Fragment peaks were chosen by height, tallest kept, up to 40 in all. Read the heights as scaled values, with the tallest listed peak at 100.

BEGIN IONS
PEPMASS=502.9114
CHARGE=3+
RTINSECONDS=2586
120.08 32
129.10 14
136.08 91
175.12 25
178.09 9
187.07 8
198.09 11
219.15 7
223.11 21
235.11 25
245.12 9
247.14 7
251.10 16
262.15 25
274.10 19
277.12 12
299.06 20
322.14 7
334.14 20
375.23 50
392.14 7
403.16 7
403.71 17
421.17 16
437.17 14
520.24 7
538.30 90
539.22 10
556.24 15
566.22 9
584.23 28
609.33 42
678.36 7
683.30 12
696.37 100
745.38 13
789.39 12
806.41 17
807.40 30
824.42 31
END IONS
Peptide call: YSGEFVQSAYLSR (confidence 99%)
Protein: Mediator of RNA polymerase II transcription subunit 12 (MED12, Q93074) | Protein positions: 283-295 | Precursor neutral mass: 1505.712 Da | Residues the ladder does not order: Y1-S2, G3-E4
What each peak is: 696.37 = y6, 136.08 = imm. Y, 538.30 = y4, 375.23 = y3, 609.33 = y5, 120.08 = imm. F, 824.42 = y7, 807.40 = y7-NH3, 584.23 = b5, 262.15 = y2, 175.12 = y1, 235.11 = int(AY), 223.11 = a2, 334.14 = int(GEF), 274.10 = int(SGE), 403.71 = y7-H2O++, 806.41 = y7-H2O, 251.10 = b2, 421.17 = int(SGEF), 556.24 = a5, 437.17 = b4, 277.12 = int(EF), 683.30 = b6, 245.12 = y2-NH3, 566.22 = b5-H2O, 187.07 = int(GE), 219.15 = int(FV-CO), 678.36 = y6-H2O, 247.14 = int(FV), 322.14 = int(SAY)

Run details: The sample material stems from Homo sapiens. Peptides were produced with trypsin as the protease. For these spectra the fragmentation method was HCD.